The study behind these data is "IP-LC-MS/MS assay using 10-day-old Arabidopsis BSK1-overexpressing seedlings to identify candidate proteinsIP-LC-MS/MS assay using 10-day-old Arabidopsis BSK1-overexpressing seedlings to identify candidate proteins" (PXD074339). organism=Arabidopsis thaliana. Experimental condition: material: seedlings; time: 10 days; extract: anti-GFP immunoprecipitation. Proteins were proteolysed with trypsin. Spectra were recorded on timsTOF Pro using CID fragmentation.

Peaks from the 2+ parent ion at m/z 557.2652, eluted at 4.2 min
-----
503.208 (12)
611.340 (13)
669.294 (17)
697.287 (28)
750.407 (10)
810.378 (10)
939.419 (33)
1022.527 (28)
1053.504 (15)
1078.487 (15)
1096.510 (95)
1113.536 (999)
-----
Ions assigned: 503.208 b4, 697.287 b6, 810.378 b7, 939.419 b8, 750.407 y6-NH3
Possible sequences:
- C[Carbamidomethyl]GERGHIER - 0.90
Modifications: carbamidomethylation on C1 | Precursor error: +1.2 ppm | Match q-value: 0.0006 | Observed mass: 1112.516 Da | Order not shown by the fragments: C1-R4, G5-H6